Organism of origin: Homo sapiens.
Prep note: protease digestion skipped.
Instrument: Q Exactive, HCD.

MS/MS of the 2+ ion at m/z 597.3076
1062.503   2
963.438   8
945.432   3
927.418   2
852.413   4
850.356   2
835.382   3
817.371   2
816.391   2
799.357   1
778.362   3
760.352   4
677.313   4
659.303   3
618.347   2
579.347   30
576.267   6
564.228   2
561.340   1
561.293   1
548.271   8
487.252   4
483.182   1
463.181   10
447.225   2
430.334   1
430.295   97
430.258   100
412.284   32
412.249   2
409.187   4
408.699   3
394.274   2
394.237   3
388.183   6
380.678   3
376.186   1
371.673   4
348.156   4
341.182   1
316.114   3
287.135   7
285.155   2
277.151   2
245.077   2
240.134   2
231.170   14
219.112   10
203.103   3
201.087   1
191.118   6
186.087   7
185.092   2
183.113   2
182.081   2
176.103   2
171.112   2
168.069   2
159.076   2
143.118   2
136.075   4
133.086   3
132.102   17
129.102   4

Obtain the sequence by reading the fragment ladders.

Precursor record: m/z 597.3076 | charge 2+ | neutral mass 1192.601 Da.

y series, C-terminal end first, starting from the mass of water plus a proton (19.018):
y1 132.102: +113.084 = L/I
y2 231.170: +99.068 = V
y ion 618.347: +387.177 = an unassigned stretch
The whole peptide (MH+) lies 575.26 above the last y ion, matching an unassigned stretch

Start at 1.007 (a proton) and follow the b series from the N-terminus:
b2 219.112: +218.105 = possibly A + F (order not shown)
b3 348.156: +129.044 = E
b4 463.181: +115.025 = D
b5 576.267: +113.086 = L/I
b6 677.313: +101.046 = T
b7 778.362: +101.049 = T
b8 835.382: +57.020 = G
b9 963.438: +128.056 = Q
b10 1062.503: +99.065 = V
Going from the last b ion to the whole peptide (MH+ minus water): 113.09 = L/I

Reading, N- to C-terminus: <gap 218.105>EDLTTGQVL (unresolved stretches are given as masses). L is written for L/I.

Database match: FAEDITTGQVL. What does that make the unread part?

The gap of 218.105 is FA, calculated 218.106.
Total: 1192.598 Da calculated, 1192.601 Da from the precursor.

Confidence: high, 99%
Fragment ions:
- 132.102: y_1
- 191.118: a_2
- 219.112: b_2
- 231.170: y_2
- 285.155: int(GQV)
- 287.135: int(TGQ)
- 316.114: int(AED)
- 348.156: b_3
- 388.183: int(TTGQ)
- 463.181: b_4
- 548.271: a_5
- 576.267: b_5
- 618.347: y_6
- 659.303: b_6-H2O
- 677.313: b_6
- 760.352: b_7-H2O
- 778.362: b_7
- 817.371: b_8-H2O
- 835.382: b_8
- 945.432: b_9-H2O
- 963.438: b_9
- 1062.503: b_10